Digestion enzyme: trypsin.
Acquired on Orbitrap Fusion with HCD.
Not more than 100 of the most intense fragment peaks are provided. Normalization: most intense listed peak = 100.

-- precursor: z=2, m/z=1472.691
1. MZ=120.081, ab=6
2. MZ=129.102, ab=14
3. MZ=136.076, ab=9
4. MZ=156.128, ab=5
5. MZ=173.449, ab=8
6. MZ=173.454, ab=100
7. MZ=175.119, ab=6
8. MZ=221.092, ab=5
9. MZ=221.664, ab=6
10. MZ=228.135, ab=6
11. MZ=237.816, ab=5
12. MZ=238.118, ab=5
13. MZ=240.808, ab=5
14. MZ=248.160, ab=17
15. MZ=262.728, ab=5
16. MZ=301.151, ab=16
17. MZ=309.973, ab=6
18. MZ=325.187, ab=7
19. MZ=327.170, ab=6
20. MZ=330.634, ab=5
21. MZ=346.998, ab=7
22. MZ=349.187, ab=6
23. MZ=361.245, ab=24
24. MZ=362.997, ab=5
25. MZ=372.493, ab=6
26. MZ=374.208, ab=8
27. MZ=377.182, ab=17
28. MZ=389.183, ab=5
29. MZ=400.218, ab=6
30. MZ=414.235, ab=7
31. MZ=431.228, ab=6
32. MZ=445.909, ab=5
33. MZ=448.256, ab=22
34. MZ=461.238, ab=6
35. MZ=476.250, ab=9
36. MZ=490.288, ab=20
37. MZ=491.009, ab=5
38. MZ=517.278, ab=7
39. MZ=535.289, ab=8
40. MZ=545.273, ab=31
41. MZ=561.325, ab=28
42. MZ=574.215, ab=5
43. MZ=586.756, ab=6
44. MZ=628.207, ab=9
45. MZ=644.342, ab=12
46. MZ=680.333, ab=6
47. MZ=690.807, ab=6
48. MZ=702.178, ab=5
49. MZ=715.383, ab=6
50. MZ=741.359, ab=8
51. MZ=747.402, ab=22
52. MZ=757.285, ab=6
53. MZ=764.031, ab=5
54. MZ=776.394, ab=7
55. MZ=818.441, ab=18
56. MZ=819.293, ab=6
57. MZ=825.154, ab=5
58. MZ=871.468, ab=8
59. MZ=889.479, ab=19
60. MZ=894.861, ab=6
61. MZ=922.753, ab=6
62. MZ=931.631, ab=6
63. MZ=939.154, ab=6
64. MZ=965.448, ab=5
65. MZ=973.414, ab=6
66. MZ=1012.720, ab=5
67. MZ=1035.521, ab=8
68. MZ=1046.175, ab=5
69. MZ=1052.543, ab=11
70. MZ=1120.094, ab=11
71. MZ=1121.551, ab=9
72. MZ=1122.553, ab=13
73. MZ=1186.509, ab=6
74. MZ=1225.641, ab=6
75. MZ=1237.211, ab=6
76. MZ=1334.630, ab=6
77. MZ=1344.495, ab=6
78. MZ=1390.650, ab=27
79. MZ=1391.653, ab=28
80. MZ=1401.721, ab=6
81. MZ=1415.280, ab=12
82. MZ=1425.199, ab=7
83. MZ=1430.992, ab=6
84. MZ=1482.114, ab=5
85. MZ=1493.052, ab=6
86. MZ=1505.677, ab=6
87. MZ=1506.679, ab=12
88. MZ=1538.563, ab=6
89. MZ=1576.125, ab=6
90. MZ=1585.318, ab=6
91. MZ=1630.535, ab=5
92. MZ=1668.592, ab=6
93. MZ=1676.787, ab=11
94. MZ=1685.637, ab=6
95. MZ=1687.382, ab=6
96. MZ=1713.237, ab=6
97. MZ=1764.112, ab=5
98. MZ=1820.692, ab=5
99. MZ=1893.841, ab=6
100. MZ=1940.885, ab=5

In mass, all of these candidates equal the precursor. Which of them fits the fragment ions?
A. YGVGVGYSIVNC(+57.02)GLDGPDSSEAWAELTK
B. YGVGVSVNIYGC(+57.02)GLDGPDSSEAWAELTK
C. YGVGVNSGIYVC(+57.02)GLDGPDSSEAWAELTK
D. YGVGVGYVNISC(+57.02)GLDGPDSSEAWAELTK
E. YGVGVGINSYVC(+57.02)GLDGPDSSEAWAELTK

The answer is B, YGVGVSVNIYGC(+57.02)GLDGPDSSEAWAELTK. Totals of matched b and y ions: 12 for A, 15 for B, 12 for C, 12 for D and 12 for E.

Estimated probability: 99%
Peaks accounted for:
| m/z | ion |
|---|---|
| 129.102 | y1-H2O |
| 136.076 | imm(Y) |
| 221.092 | b2 |
| 248.160 | y2 |
| 301.151 | internal-SVN |
| 349.187 | a4 |
| 361.245 | y3 |
| 377.182 | b4 |
| 400.218 | internal-VSVN |
| 414.235 | internal-SVNI |
| 448.256 | a5 |
| 476.250 | b5 |
| 490.288 | y4 |
| 545.273 | b6-H2O |
| 561.325 | y5 |
| 644.342 | b7-H2O |
| 747.402 | y6 |
| 776.394 | b8 |
| 818.441 | y7 |
| 871.468 | b9-H2O |
| 889.479 | b9 |
| 1035.521 | b10-NH3 |
| 1052.543 | b10 |
| 1121.551 | y10 |
| 1390.650 | y13 |
| 1391.653 | y13 M+1 |
| 1505.677 | y14 |
| 1893.841 | b19-NH3 |